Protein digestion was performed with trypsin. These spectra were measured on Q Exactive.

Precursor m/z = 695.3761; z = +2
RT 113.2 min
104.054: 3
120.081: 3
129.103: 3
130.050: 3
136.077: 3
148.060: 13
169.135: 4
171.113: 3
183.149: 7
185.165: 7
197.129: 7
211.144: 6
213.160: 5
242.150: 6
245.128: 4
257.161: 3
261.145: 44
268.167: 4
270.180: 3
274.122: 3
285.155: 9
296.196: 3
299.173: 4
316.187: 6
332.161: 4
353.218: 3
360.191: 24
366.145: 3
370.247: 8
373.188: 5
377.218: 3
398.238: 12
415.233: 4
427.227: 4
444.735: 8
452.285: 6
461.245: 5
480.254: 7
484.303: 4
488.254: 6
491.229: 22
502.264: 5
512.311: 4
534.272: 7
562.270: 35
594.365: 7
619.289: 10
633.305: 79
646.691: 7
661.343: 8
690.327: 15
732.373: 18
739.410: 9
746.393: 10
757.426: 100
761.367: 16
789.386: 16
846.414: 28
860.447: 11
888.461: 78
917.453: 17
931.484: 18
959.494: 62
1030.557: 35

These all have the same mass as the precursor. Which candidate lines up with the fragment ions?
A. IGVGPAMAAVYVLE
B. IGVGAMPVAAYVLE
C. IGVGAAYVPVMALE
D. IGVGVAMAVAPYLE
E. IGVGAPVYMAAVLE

Best fit: E
Matched ions (b and y): 5 for A, 6 for B, 5 for C, 4 for D and 10 for E.

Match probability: 99%
Fragment assignments: 104.054 -> immonium M | 130.050 -> y1-18 | 136.077 -> immonium Y | 148.060 -> y1 | 169.135 -> internal-PV-28 | 171.113 -> b2 | 185.165 -> internal-VL-28 | 197.129 -> internal-PV | 213.160 -> internal-VL | 242.150 -> internal-AAV | 261.145 -> y2 | 268.167 -> internal-APV | 270.180 -> b3 | 274.122 -> internal-MAA | 285.155 -> internal-GVGA | 360.191 -> internal-PVY | 366.145 -> internal-YMA | 370.247 -> a5 | 373.188 -> internal-MAAV | 398.238 -> b5 | 491.229 -> internal-PVYM | 562.270 -> internal-PVYMA | 594.365 -> b7 | 633.305 -> internal-PVYMAA | 739.410 -> b8-18 | 757.426 -> b8 | 888.461 -> b9 | 959.494 -> b10 | 1030.557 -> b11